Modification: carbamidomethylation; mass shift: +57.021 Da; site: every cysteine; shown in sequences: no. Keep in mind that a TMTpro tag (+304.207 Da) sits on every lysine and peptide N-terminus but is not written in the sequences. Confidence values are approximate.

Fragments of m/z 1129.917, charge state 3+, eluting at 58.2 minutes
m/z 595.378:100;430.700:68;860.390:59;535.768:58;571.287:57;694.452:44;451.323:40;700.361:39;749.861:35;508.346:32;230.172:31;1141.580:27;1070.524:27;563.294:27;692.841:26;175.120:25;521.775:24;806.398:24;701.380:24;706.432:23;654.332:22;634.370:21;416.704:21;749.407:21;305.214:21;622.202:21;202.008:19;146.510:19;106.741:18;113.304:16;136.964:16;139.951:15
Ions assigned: cleaved tag = 305.214, b4²⁺ = 430.700, y1 = 451.323, y2 = 508.346, b6²⁺ = 535.768, b2 = 563.294, b7²⁺ = 571.287, y3 = 595.378, b9²⁺ = 692.841, y4 = 694.452, b3 = 700.361, b10²⁺ = 749.861, b11²⁺ = 806.398, b4 = 860.390, b6 = 1070.524, b7 = 1141.580
Likeliest peptide: EEHCPLAWGNINLFDYTDTLVSGK
Conf.: very high, 99%
PTMs: only the fixed ones
Elemental formula: C140[13C]14H233N33[15N]4O46S
Calculated monoisotopic mass: 3386.7102 Da
Explained intensity: 67%
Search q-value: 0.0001
Source protein: Phosphatidylinositol 4,5-bisphosphate 3-kinase catalytic subunit alpha isoform (Pik3ca, P42337)
Residues: 417-440
Protein's organism: Mus musculus
Precursor neutral mass: 3386.729 Da

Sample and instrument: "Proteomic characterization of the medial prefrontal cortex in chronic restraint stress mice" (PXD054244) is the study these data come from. The material is from Mus musculus. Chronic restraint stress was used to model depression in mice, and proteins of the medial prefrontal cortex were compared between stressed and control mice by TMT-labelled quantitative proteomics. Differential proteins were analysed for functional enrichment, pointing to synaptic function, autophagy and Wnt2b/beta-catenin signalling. Recorded for this sample: material: medial prefrontal cortex. Digestion of the proteins employed trypsin. MS instrument: Orbitrap Fusion Lumos.